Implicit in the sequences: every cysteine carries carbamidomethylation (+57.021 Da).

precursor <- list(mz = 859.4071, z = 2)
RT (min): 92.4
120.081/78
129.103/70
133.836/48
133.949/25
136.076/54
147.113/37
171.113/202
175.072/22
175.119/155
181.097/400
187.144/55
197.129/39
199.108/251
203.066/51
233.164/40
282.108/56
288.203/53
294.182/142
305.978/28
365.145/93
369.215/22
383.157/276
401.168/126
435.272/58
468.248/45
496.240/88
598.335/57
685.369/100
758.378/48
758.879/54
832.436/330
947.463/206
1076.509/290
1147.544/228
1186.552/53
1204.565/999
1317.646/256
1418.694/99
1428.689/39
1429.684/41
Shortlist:
1) DSPTLGAEDFSYFLR (99%)
Theoretical neutral mass: 1716.7995 Da | Share of listed intensity explained: 87% | Bond coverage: 13 of 14 | Source protein: Peptidase, M20D family (CD630_13980, Q18BR9) | Organism: Clostridioides difficile | Precursor neutral mass: 1716.800 Da | Stretches of unproven order: D1-S2
Peak labels: immonium F 120.081, immonium Y 136.076, internal LG 171.113, a2 175.072, y1 175.119, internal PT-H2O 181.097, internal PT 199.108, b2 203.066, b3-H2O 282.108, y2 288.203, internal PTLG 369.215, b4-H2O 383.157, b4 401.168, y3 435.272, b5-H2O 496.240, y4 598.335, y5 685.369, y13++ 758.378, y13++ 13C 758.879, y6 832.436, y7 947.463, y8 1076.509, y9 1147.544, y10-H2O 1186.552, y10 1204.565, y11 1317.646, y12 1418.694

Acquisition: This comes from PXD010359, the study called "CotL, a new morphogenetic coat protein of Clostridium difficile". The specimen is from Clostridioides difficile 630. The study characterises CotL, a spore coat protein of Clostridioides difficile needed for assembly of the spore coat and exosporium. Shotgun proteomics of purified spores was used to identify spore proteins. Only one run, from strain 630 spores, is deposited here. The sample: strain: 630; material: spores; extract: total spore proteins, urea 8 M. Peptides were generated by digestion with trypsin. Acquired on Q Exactive HF with HCD.